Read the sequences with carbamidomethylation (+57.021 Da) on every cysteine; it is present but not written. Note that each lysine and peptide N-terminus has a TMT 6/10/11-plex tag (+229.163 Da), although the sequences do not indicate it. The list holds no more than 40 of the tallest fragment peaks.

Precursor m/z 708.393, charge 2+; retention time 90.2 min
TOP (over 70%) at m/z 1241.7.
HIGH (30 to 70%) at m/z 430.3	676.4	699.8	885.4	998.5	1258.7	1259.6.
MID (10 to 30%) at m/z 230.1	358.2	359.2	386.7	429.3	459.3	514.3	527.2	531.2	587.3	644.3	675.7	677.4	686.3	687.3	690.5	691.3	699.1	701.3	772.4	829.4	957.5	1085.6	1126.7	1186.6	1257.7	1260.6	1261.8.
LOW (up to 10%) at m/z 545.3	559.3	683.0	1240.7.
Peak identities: b2 = 459.3 | y4-NH3 = 514.3 | y4 = 531.2 | a3 = 559.3 | b3 = 587.3 | y5 = 644.3 | prec-H2O++ = 699.8 | y6 = 701.3 | b5 = 772.4 | y7 = 829.4 | b6 = 885.4 | y8 = 957.5 | b7 = 998.5 | y9 = 1085.6 | b8 = 1126.7 | b9 = 1241.7
Peptide: TQQQGILQDR
Assignment confidence: 99%
Modified residues: only the fixed ones
Chemical formula: C56[13C]4H103N18[15N]O20
Calculated monoisotopic mass: 1414.7731 Da
Matched intensity: 47%
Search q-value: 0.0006
Organism: Rattus norvegicus
Precursor neutral mass: 1414.771 Da
Specificity: one end was not made by the enzyme
Stretches of unproven order: none

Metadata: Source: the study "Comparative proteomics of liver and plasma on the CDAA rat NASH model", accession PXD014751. The biological source of the sample is Rattus norvegicus. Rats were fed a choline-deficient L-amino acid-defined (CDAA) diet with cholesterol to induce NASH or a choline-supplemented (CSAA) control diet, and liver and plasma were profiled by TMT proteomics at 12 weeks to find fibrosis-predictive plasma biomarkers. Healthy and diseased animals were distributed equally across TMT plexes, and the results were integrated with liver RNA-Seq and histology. Conditions of this sample: strain: Han Wistar (RjHan:WI); time: 12 weeks on diet; diet: CDAA and CSAA animals mixed in one TMT plex. Proteolytic enzyme: trypsin. Recorded with CID fragmentation (instrument: Orbitrap Fusion Lumos). Fragment m/z values are accurate only to about 0.5.